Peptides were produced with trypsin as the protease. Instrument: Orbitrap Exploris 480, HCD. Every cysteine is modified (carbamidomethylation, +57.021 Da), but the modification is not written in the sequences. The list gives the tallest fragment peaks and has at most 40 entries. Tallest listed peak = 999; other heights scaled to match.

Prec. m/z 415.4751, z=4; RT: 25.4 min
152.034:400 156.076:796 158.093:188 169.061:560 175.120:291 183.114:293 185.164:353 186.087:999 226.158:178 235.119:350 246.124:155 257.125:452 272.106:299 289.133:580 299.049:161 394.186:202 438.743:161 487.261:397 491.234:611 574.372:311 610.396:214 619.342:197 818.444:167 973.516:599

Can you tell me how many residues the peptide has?
A total of 15 residues.

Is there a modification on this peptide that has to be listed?
No modifications to list.

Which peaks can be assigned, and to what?
156.076: y1 | 158.093: a2 | 169.061: b2-NH3 | 186.087: b2 | 235.119: int PH | 246.124: y4++ | 257.125: y2 | 289.133: int CK | 394.186: y3 | 438.743: y8++ | 487.261: y9++ | 491.234: y4 | 619.342: y5 | 973.516: y9

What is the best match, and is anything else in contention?
GQVLCKPGSIKPHTH - high, 99%

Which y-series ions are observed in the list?
y1, y2, y3, y4, y5, y8 and y9.

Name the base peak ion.
The identity of the m/z 186.087 peak is b2: the first 2 residues (GQ), charge 1+.

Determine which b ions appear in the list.
b2.